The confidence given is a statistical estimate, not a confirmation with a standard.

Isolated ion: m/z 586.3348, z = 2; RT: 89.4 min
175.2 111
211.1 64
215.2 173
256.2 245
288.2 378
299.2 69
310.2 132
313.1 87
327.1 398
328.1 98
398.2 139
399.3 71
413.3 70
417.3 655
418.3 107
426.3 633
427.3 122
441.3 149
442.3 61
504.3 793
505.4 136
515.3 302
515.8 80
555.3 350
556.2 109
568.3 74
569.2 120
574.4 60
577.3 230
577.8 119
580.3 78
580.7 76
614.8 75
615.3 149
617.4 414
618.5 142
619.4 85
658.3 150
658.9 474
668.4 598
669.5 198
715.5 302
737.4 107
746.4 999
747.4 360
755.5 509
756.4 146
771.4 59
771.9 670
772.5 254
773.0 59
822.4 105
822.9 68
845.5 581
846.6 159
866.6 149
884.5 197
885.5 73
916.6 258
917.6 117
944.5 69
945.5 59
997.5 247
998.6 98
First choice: AALAVELSELR
Est. probability: 99%
Alternative assignments: none found
Modified residues: none | Explained intensity: 71% | Source protein: Centrosomal protein of 162 kDa (AB1Y20_007827, A0AB34IUW9) | Position in protein: 185-195 | Protein's organism: Prymnesium parvum | Residues whose order the peaks leave open: none
Peak annotations:
175.2 111 y1
211.1 64 n/a
215.2 173 n/a
256.2 245 b3
288.2 378 y2
299.2 69 a4
310.2 132 b4-NH3
313.1 87 n/a
327.1 398 b4
328.1 98 n/a
398.2 139 n/a
399.3 71 n/a
413.3 70 n/a
417.3 655 y3
418.3 107 y3+i
426.3 633 b5
427.3 122 b5+i
441.3 149 n/a
442.3 61 n/a
504.3 793 y4
505.4 136 y4+i
515.3 302 y9(2+)
515.8 80 n/a
555.3 350 b6
556.2 109 b6+i
568.3 74 n/a
569.2 120 n/a
574.4 60 n/a
577.3 230 parent-H2O(2+)
577.8 119 n/a
580.3 78 n/a
580.7 76 n/a
614.8 75 n/a
615.3 149 n/a
617.4 414 y5
618.5 142 y5+i
619.4 85 n/a
658.3 150 n/a
658.9 474 n/a
668.4 598 b7
669.5 198 b7+i
715.5 302 n/a
737.4 107 b8-H2O
746.4 999 y6
747.4 360 y6+i
755.5 509 b8
756.4 146 b8+i
771.4 59 n/a
771.9 670 n/a
772.5 254 n/a
773.0 59 n/a
822.4 105 n/a
822.9 68 n/a
845.5 581 y7
846.6 159 y7+i
866.6 149 b9-H2O
884.5 197 b9
885.5 73 b9+i
916.6 258 y8
917.6 117 y8+i
944.5 69 n/a
945.5 59 n/a
997.5 247 b10
998.6 98 b10+i

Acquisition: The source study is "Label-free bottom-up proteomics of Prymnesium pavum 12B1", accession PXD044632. Taxonomy: Prymnesium parvum. Sample details: strain: 12B1; material: lyophilized cell pellet; extract: tryptic peptides (urea/SDS lysate). Digestion protease: trypsin. Tandem mass spectra were obtained on Orbitrap Fusion by means of CID fragmentation. Fragment masses are of low resolution, good to about 0.5 m/z.